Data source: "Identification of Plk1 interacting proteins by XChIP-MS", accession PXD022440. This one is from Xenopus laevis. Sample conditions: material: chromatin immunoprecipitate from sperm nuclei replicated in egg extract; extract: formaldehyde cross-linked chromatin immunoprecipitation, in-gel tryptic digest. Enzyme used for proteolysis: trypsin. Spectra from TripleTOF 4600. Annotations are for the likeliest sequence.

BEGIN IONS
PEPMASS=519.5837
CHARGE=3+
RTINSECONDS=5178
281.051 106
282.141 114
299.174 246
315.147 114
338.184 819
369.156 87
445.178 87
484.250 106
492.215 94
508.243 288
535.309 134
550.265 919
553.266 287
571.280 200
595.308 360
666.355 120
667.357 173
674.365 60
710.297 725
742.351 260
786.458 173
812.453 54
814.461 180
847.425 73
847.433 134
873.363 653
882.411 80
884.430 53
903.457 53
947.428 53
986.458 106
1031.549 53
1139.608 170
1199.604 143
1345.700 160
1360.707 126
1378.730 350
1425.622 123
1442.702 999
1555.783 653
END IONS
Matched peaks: 282.14 -> b3-NH3, 299.17 -> b3, 338.18 -> y2, 484.25 -> b5, 550.27 -> y4, 571.28 -> b6, 666.36 -> b7-H2O, 710.30 -> y5, 847.43 -> b8, 873.36 -> y6, 986.46 -> y7, 1442.70 -> y12
Peptide matches: {"NALANSLYC[Carbamidomethyl]PDYR": "very high"}
PTMs: carbamidomethylation on C9
Formula: C67H101N19O22S
Precursor error: +13.1 ppm
Explained intensity: 53%
Cleavages seen: 8 of 12
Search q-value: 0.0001
Species: Xenopus laevis
Measured neutral mass: 1555.729 Da
Order taken from the database: A2-L3, A4-N5, P10-D11, Y12-R13